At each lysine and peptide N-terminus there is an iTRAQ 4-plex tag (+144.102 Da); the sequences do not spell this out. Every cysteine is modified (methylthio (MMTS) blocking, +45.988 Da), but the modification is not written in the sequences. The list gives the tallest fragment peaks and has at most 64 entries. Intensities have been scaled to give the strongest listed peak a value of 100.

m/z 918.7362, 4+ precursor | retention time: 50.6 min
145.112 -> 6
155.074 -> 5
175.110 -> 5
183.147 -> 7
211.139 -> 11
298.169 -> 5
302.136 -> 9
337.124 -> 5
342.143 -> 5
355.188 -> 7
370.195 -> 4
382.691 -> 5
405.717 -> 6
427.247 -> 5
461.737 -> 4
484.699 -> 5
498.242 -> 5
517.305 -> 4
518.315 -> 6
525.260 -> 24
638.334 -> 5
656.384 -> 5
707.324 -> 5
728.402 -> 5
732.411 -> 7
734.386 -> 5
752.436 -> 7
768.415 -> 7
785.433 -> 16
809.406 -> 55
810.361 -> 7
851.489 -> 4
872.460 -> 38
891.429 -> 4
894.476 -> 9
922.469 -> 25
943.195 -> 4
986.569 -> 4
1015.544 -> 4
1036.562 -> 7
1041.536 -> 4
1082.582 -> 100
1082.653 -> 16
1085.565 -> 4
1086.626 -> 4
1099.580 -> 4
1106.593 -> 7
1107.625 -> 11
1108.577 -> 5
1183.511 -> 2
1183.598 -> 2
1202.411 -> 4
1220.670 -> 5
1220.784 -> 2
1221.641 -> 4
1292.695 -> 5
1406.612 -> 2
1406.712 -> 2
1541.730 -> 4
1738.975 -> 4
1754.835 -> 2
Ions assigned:
  302.136 int(EAT)
  517.305 y5
  525.260 b4
  638.334 b5
  728.402 y7
  768.415 y8-17
  785.433 y8
  809.406 b7
  872.460 y9
  922.469 b8
  1015.544 b20-18^2+
  1082.582 y11
  1106.593 b10
  1220.670 b11
  1406.712 b13
Leading candidate: HAGDLGNIIANADGVAEATIVDSQIPLSGPNSVVGR 90%
Formula: C154[13C]3H259N46[15N]O54
Calculated mass: 3670.9037 Da
Precursor error: +3.3 ppm
Intensity explained: 56%
Bond coverage: 12 of 35
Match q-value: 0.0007
Species: Corchorus olitorius
Observed mass: 3670.916 Da

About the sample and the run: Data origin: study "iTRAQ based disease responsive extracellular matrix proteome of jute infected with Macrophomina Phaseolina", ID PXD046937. Source species: Corchorus olitorius. ECM proteins extracted with CaCl2 buffer from seedlings, acetone washed, trypsin digested, iTRAQ 4-plex labelled, pooled, SCX fractionated into 8 fractions, nanoLC-MS/MS on TripleTOF 6600 in IDA mode. Sample details: run type: fraction series; material: seedling extracellular matrix; extract: CaCl2-extracted cell wall proteins; itraq mix: uninfected control (114), Macrophomina phaseolina infected 24 h (115), 48 h (116), 96 h (117); fraction: SCX fraction 2. enzyme=trypsin. The data come from TripleTOF 6600.